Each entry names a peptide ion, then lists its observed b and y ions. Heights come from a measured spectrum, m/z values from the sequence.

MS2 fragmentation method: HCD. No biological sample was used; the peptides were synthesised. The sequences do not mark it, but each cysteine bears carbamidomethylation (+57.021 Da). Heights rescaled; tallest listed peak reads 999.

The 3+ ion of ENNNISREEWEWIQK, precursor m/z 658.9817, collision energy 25
peak_mz 147.113, y 150, ann y1+; peak_mz 244.093, y 60, ann b2+; peak_mz 275.171, y 70, ann y2+; peak_mz 358.136, y 20, ann b3+
peak_mz 388.255, y 80, ann y3+; peak_mz 445.232, y 50, ann y6++; peak_mz 472.179, y 20, ann b4+; peak_mz 574.335, y 180, ann y4+
peak_mz 585.263, y 30, ann b5+; peak_mz 652.325, y 130, ann y9++; peak_mz 695.841, y 999, ann y10++; peak_mz 701.305, y 30, ann b11++
peak_mz 703.377, y 170, ann y5+; peak_mz 752.383, y 320, ann y11++; peak_mz 794.345, y 30, ann b12++; peak_mz 809.405, y 170, ann y12++
peak_mz 866.426, y 280, ann y13++; peak_mz 889.457, y 190, ann y6+; peak_mz 923.448, y 40, ann y14++; peak_mz 1018.499, y 40, ann y7+
peak_mz 1086.481, y 30, ann b9+; peak_mz 1147.542, y 30, ann y8+

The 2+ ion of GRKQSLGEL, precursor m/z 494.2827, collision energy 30
peak_mz 132.102, y 263, ann y1+; peak_mz 261.145, y 53, ann y2+; peak_mz 318.166, y 53, ann y3+; peak_mz 335.703, y 105, ann b6++
peak_mz 342.225, y 53, ann b3+; peak_mz 364.214, y 105, ann b7++; peak_mz 428.735, y 999, ann b8++; peak_mz 470.283, y 210, ann b4+
peak_mz 557.315, y 210, ann b5+; peak_mz 670.399, y 473, ann b6+; peak_mz 727.421, y 368, ann b7+; peak_mz 856.464, y 315, ann b8+

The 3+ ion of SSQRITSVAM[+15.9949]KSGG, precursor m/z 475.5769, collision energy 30
peak_mz 133.061, y 20, ann y2+; peak_mz 175.071, y 170, ann b2+; peak_mz 220.093, y 20, ann y3+; peak_mz 230.119, y 60, ann b4++
peak_mz 248.115, y 20, ann y5++; peak_mz 283.634, y 180, ann y6++; peak_mz 286.661, y 30, ann b5++; peak_mz 333.168, y 80, ann y7++
peak_mz 337.185, y 140, ann b6++; peak_mz 348.188, y 340, ann y4+; peak_mz 380.701, y 60, ann b7++; peak_mz 430.235, y 30, ann b8++
peak_mz 459.231, y 190, ann b4+; peak_mz 495.223, y 340, ann y5+; peak_mz 561.800, y 60, ann y11++; peak_mz 566.260, y 999, ann y6+
peak_mz 572.315, y 170, ann b5+; peak_mz 625.830, y 230, ann y12++; peak_mz 665.329, y 160, ann y7+; peak_mz 669.346, y 120, ann y13++
peak_mz 673.363, y 190, ann b6+; peak_mz 752.361, y 150, ann y8+; peak_mz 760.395, y 490, ann b7+; peak_mz 853.408, y 50, ann y9+
peak_mz 859.463, y 120, ann b8+; peak_mz 930.500, y 30, ann b9+

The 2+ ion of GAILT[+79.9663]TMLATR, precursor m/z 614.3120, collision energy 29
peak_mz 129.066, y 50, ann b2+; peak_mz 175.119, y 150, ann y1+; peak_mz 242.150, y 999, ann b3+; peak_mz 276.167, y 230, ann y2+
peak_mz 347.204, y 460, ann y3+; peak_mz 355.234, y 130, ann b4+; peak_mz 460.288, y 460, ann y4+; peak_mz 493.741, y 150, ann y8++
peak_mz 550.283, y 120, ann y9++; peak_mz 591.328, y 759, ann y5+; peak_mz 692.376, y 699, ann y6+; peak_mz 873.390, y 340, ann y7+
peak_mz 986.474, y 420, ann y8+

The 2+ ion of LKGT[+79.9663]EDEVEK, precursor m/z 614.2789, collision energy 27
peak_mz 147.113, y 320, ann y1+; peak_mz 242.186, y 649, ann b2+; peak_mz 276.155, y 290, ann y2+; peak_mz 299.208, y 50, ann b3+
peak_mz 375.224, y 190, ann y3+; peak_mz 480.222, y 150, ann b4+; peak_mz 504.266, y 240, ann y4+; peak_mz 557.737, y 939, ann y9++
peak_mz 609.264, y 80, ann b5+; peak_mz 619.293, y 190, ann y5+; peak_mz 724.291, y 180, ann b6+; peak_mz 748.336, y 410, ann y6+
peak_mz 853.334, y 130, ann b7+; peak_mz 929.350, y 30, ann y7+; peak_mz 952.402, y 240, ann b8+; peak_mz 986.371, y 999, ann y8+
peak_mz 1081.445, y 300, ann b9+; peak_mz 1114.466, y 30, ann y9+

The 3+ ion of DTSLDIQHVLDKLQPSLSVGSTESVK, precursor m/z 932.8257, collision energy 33
peak_mz 147.113, y 200, ann y1+; peak_mz 217.082, y 90, ann b2+; peak_mz 246.181, y 50, ann y2+; peak_mz 304.114, y 50, ann b3+
peak_mz 333.213, y 120, ann y3+; peak_mz 417.198, y 90, ann b4+; peak_mz 462.256, y 50, ann y4+; peak_mz 532.225, y 230, ann b5+
peak_mz 563.304, y 50, ann y5+; peak_mz 595.817, y 100, ann y12++; peak_mz 645.309, y 100, ann b6+; peak_mz 650.336, y 50, ann y6+
peak_mz 707.357, y 390, ann y7+; peak_mz 803.925, y 80, ann b14++; peak_mz 806.425, y 170, ann y8+; peak_mz 893.457, y 370, ann y9+
peak_mz 910.427, y 180, ann b8+; peak_mz 1006.542, y 120, ann y10+; peak_mz 1009.495, y 230, ann b9+; peak_mz 1012.555, y 60, ann y19++
peak_mz 1045.560, y 60, ann b19++; peak_mz 1093.573, y 220, ann y11+; peak_mz 1122.579, y 150, ann b10+; peak_mz 1190.626, y 999, ann y12+
peak_mz 1232.632, y 50, ann b23++; peak_mz 1237.606, y 230, ann b11+; peak_mz 1365.701, y 60, ann b12+

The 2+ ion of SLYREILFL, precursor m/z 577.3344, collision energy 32
peak_mz 132.102, y 160, ann y1+; peak_mz 201.123, y 30, ann b2+; peak_mz 279.170, y 360, ann y2+; peak_mz 381.711, y 20, ann b6++
peak_mz 520.288, y 30, ann b4+; peak_mz 649.330, y 140, ann b5+; peak_mz 762.414, y 410, ann b6+; peak_mz 790.482, y 20, ann y6+
peak_mz 875.499, y 999, ann b7+; peak_mz 953.545, y 140, ann y7+; peak_mz 1022.567, y 270, ann b8+

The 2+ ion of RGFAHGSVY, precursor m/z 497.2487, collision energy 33
peak_mz 182.081, y 100, ann y1+; peak_mz 281.150, y 50, ann y2+; peak_mz 285.151, y 400, ann b5++; peak_mz 313.662, y 569, ann b6++
peak_mz 357.178, y 999, ann b7++; peak_mz 361.198, y 20, ann b3+; peak_mz 406.712, y 90, ann b8++; peak_mz 432.235, y 210, ann b4+
peak_mz 562.262, y 10, ann y5+; peak_mz 569.294, y 130, ann b5+; peak_mz 626.316, y 40, ann b6+; peak_mz 713.348, y 80, ann b7+
peak_mz 812.416, y 20, ann b8+